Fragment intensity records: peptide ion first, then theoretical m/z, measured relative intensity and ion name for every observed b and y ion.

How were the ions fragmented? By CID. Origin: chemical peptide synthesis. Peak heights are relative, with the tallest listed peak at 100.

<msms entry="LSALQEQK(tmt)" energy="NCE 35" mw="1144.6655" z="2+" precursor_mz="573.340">
<moz>633.38 504.33 761.44 376.28 473.28 437.76 513.30 642.35 770.40 385.24 272.16 381.22 516.80 874.52 945.56 201.12</moz>
<rel_int>100 80 72 71 47 36 34 23 23 20 18 17 15 8 3 1</rel_int>
<label>"y_3" "y_2" "y_4" "y_1" "y_6++" "y_5++" "b_5" "b_6" "b_7" "b_4" "b_3" "y_4++" "y_7++" "y_5" "y_6" "b_2"</label>
</msms>

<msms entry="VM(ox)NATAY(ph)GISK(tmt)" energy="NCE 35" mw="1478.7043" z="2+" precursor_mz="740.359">
<moz>463.31 1048.53 633.41 947.48 876.44 376.28 432.19 1017.41 847.31 604.28 690.83 1119.56 1233.61 617.31 361.15 533.24 1104.44 576.39 904.33 560.29 247.11 524.77 474.24 438.73</moz>
<rel_int>100 99 87 65 61 56 40 38 35 22 20 20 20 19 18 16 16 14 12 11 9 6 5 2</rel_int>
<label>"y_2" "y_7" "y_4" "y_6" "y_5" "y_1" "b_4" "b_9" "b_7" "b_6" "y_10++" "y_8" "y_9" "y_9++" "b_3" "b_5" "b_10" "y_3" "b_8" "y_8++" "b_2" "y_7++" "y_6++" "y_5++"</label>
</msms>

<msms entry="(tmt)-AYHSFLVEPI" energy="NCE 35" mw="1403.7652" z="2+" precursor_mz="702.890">
<moz>588.82 1176.63 474.76 524.29 1047.58 229.15 637.34 948.51 418.22 835.43 358.20 601.33 688.36 570.35</moz>
<rel_int>100 40 21 20 19 13 12 7 5 4 3 3 2 1</rel_int>
<label>"b_8++" "b_8" "b_6++" "b_7++" "b_7" "y_2" "b_9++" "b_6" "b_5++" "b_5" "y_3" "b_3" "b_4" "y_5"</label>
</msms>

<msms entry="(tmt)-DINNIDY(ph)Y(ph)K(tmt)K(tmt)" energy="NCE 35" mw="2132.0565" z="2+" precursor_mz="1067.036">
<moz>914.48 894.94 1219.59 799.45 1788.87 345.20 686.37 572.32 458.28 1561.75 376.28 1334.62 1447.70 1675.79 1757.80 781.38 733.53 838.40 1157.51 879.40 976.56 1400.54</moz>
<rel_int>100 62 50 24 18 15 15 14 11 10 9 9 9 7 6 5 4 4 4 3 3 2</rel_int>
<label>"b_6" "y_9++" "y_4" "b_5" "y_9" "b_1" "b_4" "b_3" "b_2" "y_7" "y_1" "y_5" "y_6" "y_8" "b_9" "y_7++" "y_2" "y_8++" "b_7" "b_9++" "y_3" "b_8"</label>
</msms>

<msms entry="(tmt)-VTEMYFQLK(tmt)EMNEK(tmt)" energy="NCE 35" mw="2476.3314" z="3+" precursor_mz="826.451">
<moz>1075.06 799.95 1051.54 750.40 376.28 864.48 879.44 675.40 619.36 960.01 987.02 559.33 690.37 853.43 894.49 1024.53 618.85 812.96 739.43 1128.56 329.24 930.00 1000.50 1236.70 505.32 1241.64 430.29 1477.84 1349.79 375.70 1624.91 1598.90 1727.94 440.23 1858.98 1973.03</moz>
<rel_int>100 99 89 72 65 56 56 52 50 50 50 48 47 43 41 41 39 37 30 30 29 23 22 21 19 17 16 15 13 4 3 2 2 1 1 1</rel_int>
<label>"y_13++" "b_9++" "b_13++" "y_4" "y_1" "b_10++" "y_5" "y_7++" "y_3" "y_11++" "b_12++" "b_3" "b_4" "b_5" "y_10++" "y_12++" "y_6++" "y_9++" "y_8++" "b_7" "b_1" "b_11++" "b_6" "y_6" "y_2" "b_8" "b_2" "y_8" "y_7" "y_4++" "y_9" "b_9" "b_10" "y_5++" "b_11" "b_12"</label>
</msms>

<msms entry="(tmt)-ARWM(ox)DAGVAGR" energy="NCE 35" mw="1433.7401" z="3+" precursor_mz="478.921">
<moz>457.31 530.30 453.23 459.27 630.82 566.79</moz>
<rel_int>100 4 3 2 2 1</rel_int>
<label>"b_2" "y_6" "b_5++" "y_5" "b_10++" "b_8++"</label>
</msms>

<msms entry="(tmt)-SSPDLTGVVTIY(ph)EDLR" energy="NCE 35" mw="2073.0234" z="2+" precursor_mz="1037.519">
<moz>616.31 1458.72 986.54 1085.60 1786.83 989.43 1088.50 775.30 1244.59 1670.80 1299.74 830.45 1345.64 888.39 1671.81 404.23 729.40 1186.65 887.47 1187.57 1573.75 403.23 1899.92 1757.84 317.20 501.29 787.38 544.75 1542.77 288.20 532.27 879.42</moz>
<rel_int>100 72 65 51 51 48 43 39 35 28 26 24 24 23 21 20 18 18 17 14 10 8 8 7 6 5 5 4 4 3 3 3</rel_int>
<label>"b_4" "y_12" "b_8" "b_9" "b_14" "y_7" "y_8" "y_5" "y_10" "y_14" "b_11" "b_6" "y_11" "y_6" "b_13" "b_2" "b_5" "b_10" "b_7" "y_9" "y_13" "y_3" "b_15" "y_15" "b_1" "b_3" "y_13++" "y_8++" "b_12" "y_2" "y_4" "y_15++"</label>
</msms>

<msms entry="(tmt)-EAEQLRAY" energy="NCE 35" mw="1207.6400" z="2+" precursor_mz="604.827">
<moz>478.77 687.35 559.29 850.44 650.36 514.29 800.44 359.21 430.25 253.12 779.40 522.30 409.22 182.08</moz>
<rel_int>100 48 46 33 29 25 23 18 12 10 10 9 4 3</rel_int>
<label>"b_6++" "b_4" "b_3" "y_7" "y_5" "b_7++" "b_5" "b_1" "b_2" "y_2" "y_6" "y_4" "y_3" "y_1"</label>
</msms>

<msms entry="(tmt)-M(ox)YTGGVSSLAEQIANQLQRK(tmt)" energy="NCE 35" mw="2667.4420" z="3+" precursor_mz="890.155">
<moz>1147.09 1014.57 664.40 854.43 1065.10</moz>
<rel_int>100 67 33 33 33</rel_int>
<label>"b_19++" "y_17++" "y_9++" "b_6" "y_18++"</label>
</msms>

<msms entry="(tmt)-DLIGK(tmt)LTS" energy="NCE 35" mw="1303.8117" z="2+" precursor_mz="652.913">
<moz>549.87 600.39 734.46 345.20 493.33 571.37 847.55 458.28 960.63 628.39 677.44 480.82 985.64</moz>
<rel_int>100 73 62 56 56 45 40 39 38 6 6 4 1</rel_int>
<label>"b_6++" "b_7++" "y_5" "b_1" "b_5++" "b_3" "y_6" "b_2" "y_7" "b_4" "y_4" "y_7++" "b_5"</label>
</msms>

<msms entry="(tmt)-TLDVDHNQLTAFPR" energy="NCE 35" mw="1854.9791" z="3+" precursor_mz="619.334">
<moz>576.80 559.33 773.42 591.32 512.77 649.34 704.41 832.47 542.29 455.75 946.51 633.34 490.28 419.24 910.48 272.17 719.38 658.40 599.80 683.86 792.91 352.71 473.76 841.44 444.30 706.85 763.39 1024.53 331.22</moz>
<rel_int>100 90 70 69 67 53 52 39 37 34 32 27 24 13 12 10 9 8 7 6 5 4 3 3 2 2 2 2 1</rel_int>
<label>"b_8++" "b_3" "b_5" "y_5" "b_7++" "y_11++" "y_6" "y_7" "y_9++" "b_6++" "y_8" "b_9++" "y_4" "y_3" "b_6" "y_2" "b_11++" "b_4" "y_10++" "b_10++" "b_12++" "y_6++" "y_8++" "b_13++" "b_2" "y_12++" "y_13++" "b_7" "b_1"</label>
</msms>

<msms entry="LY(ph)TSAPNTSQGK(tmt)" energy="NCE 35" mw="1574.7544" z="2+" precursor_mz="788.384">
<moz>960.53 616.24 357.12 648.39 1031.57 433.30 458.17 749.44 1118.60 480.77 561.36 610.33 1219.65 545.20 376.28 516.29 731.84 863.48 928.38 1143.47 1015.41</moz>
<rel_int>100 18 8 8 8 7 7 7 7 5 5 5 5 4 2 2 2 2 2 2 1</rel_int>
<label>"y_7" "b_5" "b_2" "y_4" "y_8" "y_2" "b_3" "y_5" "y_9" "y_7++" "y_3" "y_10++" "y_10" "b_4" "y_1" "y_8++" "y_11++" "y_6" "b_8" "b_10" "b_9"</label>
</msms>

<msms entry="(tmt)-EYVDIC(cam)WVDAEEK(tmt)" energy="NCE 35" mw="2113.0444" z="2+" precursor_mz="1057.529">
<moz>736.37 705.40 1378.69 1409.66 1265.60 820.42 849.46 1105.57 919.49 1009.49 1493.71 522.28 621.34 1294.63 505.32 1195.57 359.21 376.28 1755.85 634.36 1592.78 1609.74 1738.78 1480.70</moz>
<rel_int>100 63 48 43 32 25 25 20 19 19 19 15 15 15 14 11 10 9 8 7 7 7 7 4</rel_int>
<label>"b_4" "y_4" "y_9" "b_9" "y_8" "y_5" "b_5" "y_7" "y_6" "b_6" "y_10" "b_2" "b_3" "b_8" "y_2" "b_7" "b_1" "y_1" "y_12" "y_3" "y_11" "b_11" "b_12" "b_10"</label>
</msms>